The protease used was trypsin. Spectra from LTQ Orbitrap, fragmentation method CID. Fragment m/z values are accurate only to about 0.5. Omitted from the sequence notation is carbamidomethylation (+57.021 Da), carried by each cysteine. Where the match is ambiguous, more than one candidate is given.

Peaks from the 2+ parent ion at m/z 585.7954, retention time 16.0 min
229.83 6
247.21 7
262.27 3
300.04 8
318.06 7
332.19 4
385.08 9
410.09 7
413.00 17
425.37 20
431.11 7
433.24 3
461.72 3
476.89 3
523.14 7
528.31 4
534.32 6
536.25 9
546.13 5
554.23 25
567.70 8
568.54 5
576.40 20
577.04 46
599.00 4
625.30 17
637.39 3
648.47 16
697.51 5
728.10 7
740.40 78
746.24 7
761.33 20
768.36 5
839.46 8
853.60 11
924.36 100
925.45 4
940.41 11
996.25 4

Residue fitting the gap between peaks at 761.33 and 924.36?
Observed 163.03, residue mass 163.06, matched to tyrosine (Y).

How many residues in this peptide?
10 amino acid residues.

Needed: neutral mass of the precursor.
In daltons, 1169.576, from (m/z − 1.00728) × 2.

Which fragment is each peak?
924.36 y_8; 577.04 parent-H2O++; 761.33 y_7; 648.47 y_6; 536.25 y_9++; 839.46 b_7; 247.21 b_2; 410.09 b_3; 523.14 b_4; 534.32 y_5; 925.45 y_8 M+1; 332.19 y_3; 433.24 y_4; 637.39 b_5

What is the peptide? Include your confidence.
VM(ox)YLNTTANK (99%)

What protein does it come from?
Clostridial hydrophobic W (FXB42_07820, A0A5D0WNU2, Acetobacterium wieringae), residues 519 to 528.

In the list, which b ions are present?
b2, b3, b4, b5 and b7.

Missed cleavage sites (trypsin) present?
Missed sites: 0.

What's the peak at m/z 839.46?
What appears at m/z 839.46 is b_7, namely the first 7 residues (VMYLNTT), charge 1+.